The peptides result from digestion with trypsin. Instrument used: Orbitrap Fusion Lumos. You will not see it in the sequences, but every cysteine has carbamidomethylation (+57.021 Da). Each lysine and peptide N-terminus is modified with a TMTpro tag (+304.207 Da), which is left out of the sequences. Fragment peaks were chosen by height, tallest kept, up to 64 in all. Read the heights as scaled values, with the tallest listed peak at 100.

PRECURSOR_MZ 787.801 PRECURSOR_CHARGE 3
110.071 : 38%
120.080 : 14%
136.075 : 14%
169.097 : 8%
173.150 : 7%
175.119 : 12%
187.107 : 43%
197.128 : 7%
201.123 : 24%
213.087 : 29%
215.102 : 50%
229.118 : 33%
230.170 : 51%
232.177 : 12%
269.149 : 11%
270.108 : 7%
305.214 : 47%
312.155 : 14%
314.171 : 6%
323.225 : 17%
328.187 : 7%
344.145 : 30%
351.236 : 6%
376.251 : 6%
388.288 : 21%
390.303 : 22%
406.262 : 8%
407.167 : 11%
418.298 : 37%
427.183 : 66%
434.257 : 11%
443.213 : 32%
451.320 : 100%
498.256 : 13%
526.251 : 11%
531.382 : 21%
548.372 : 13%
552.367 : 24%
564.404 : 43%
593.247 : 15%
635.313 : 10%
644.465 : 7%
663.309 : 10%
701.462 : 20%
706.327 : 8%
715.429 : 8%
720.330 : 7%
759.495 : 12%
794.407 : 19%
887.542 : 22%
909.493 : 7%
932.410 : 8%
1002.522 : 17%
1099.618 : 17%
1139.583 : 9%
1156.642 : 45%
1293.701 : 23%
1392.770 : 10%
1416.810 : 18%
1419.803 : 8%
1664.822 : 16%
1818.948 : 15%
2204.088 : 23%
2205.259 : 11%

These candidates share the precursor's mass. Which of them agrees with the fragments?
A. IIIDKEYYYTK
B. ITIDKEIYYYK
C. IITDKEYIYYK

IIIDKEYYYTK, candidate A. The b and y ions that match come to 7 for A, 2 for B and 3 for C.

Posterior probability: 99%
Fragment assignments: 136.075 (immonium Y) | 305.214 (tag ion) | 390.303 (a1) | 418.298 (b1) | 451.320 (y1) | 531.382 (b2) | 552.367 (y2) | 644.465 (b3) | 715.429 (y3) | 759.495 (b4)